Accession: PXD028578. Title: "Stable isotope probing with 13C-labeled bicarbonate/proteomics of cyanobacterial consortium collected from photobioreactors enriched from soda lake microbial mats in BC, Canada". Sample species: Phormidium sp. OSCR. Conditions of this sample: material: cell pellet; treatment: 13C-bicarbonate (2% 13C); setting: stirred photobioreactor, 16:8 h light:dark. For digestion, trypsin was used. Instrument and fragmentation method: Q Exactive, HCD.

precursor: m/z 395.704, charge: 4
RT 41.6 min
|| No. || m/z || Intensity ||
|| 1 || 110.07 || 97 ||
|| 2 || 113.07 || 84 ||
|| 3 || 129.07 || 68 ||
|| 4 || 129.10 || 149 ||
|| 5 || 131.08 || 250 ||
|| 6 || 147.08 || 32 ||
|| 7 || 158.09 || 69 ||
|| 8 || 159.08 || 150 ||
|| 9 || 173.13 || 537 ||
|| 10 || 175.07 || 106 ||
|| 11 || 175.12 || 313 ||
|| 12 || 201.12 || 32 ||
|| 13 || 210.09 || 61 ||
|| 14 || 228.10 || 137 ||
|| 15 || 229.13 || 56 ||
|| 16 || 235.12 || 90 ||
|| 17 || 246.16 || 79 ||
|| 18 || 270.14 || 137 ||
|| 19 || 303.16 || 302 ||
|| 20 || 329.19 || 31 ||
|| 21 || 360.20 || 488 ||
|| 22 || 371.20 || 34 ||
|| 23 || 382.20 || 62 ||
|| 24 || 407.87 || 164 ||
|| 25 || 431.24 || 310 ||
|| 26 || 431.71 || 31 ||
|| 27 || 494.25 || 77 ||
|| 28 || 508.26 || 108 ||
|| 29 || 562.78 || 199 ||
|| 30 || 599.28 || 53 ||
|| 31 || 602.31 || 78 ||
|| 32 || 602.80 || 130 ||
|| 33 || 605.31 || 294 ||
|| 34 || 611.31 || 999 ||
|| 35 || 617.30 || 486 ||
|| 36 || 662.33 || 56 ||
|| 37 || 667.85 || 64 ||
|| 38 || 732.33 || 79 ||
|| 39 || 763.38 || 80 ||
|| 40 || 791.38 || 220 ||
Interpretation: ASSIPHRVN[Deamidated]GEAGGAR (confidence 0.99)
PTMs: deamidation on N9 | Chemical formula: C64H106N24O23 | Explained intensity: 81% | Cleavages seen: 11 of 15 | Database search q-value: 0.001 | Residues whose order the peaks leave open: A1-S2, R7-V8, G10-E11
Marked peaks:
  110.07 imm. H
  129.07 int(AG)
  131.08 a2
  147.08 int(SS-CO)
  158.09 y1-NH3
  159.08 b2
  173.13 int(SI-CO)
  175.07 int(SS)
  175.12 y1
  201.12 int(SI)
  228.10 b3-H2O
  229.13 y2-NH3
  235.12 int(PH)
  246.16 y2
  360.20 y4
  371.20 int(RVN[Deamidated])
  407.87 y12+++
  431.24 y5
  494.25 y10++
  562.78 y11++
  602.31 y12-H2O++
  602.80 y12-NH3++
  605.31 int(PHRVN[Deamidated])
  611.31 y12++
  617.30 y7
  662.33 int(PHRVN[Deamidated]G)
  667.85 y13++
  732.33 y8